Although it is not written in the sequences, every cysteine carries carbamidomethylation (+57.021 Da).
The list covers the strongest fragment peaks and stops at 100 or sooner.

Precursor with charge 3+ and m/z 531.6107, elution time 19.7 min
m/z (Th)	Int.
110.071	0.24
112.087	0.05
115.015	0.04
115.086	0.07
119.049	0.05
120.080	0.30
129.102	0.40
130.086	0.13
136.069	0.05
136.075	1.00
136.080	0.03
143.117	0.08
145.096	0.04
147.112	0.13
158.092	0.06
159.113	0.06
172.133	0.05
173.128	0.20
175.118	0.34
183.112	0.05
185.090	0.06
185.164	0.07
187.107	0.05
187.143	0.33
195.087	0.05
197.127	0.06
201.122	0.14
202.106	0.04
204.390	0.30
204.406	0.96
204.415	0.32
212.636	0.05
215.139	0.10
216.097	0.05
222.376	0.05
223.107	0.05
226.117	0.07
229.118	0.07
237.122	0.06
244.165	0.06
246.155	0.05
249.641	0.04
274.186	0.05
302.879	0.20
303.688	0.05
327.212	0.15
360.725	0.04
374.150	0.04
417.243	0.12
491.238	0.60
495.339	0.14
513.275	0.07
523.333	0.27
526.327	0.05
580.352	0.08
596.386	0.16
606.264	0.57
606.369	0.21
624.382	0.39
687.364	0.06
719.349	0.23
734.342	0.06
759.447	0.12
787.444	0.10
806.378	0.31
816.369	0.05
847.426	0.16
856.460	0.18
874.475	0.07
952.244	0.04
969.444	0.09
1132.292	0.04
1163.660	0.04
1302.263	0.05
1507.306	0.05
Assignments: 136.075 (immonium Y); 491.238 (y4); 606.264 (y5); 624.382 (b6); 175.118 (y1); 806.378 (y7); 523.333 (b5); 719.349 (y6); 606.369 (b6-18); 173.128 (VT-28 internal); 856.460 (b8-18); 596.386 (a6); 327.212 (b3); 201.122 (VT internal); 495.339 (a5); 759.447 (a7); 787.444 (b7); 969.444 (y8); 229.118 (LD internal); 874.475 (b8); 158.092 (y1-17); 197.127 (PV internal); 183.112 (VT-18 internal); 212.636 (b4^2); 274.186 (y2); 112.087 (immonium R-17); 303.688 (b6-18^2)
Candidate sequences:
1. RIGPVTYSLDGCVR (very high, 99%)
Bond coverage: 10 of 13
Species: Mus musculus
Observed mass: 1591.810 Da
Residues the ladder does not order: R1-G3, G11-C12

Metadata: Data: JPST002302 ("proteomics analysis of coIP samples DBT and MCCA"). Species sampled: Mus musculus. Sample details: treatment: anti-DBT antibody pull-down. Digestion: trypsin. Instrument = Q Exactive; fragmentation = HCD.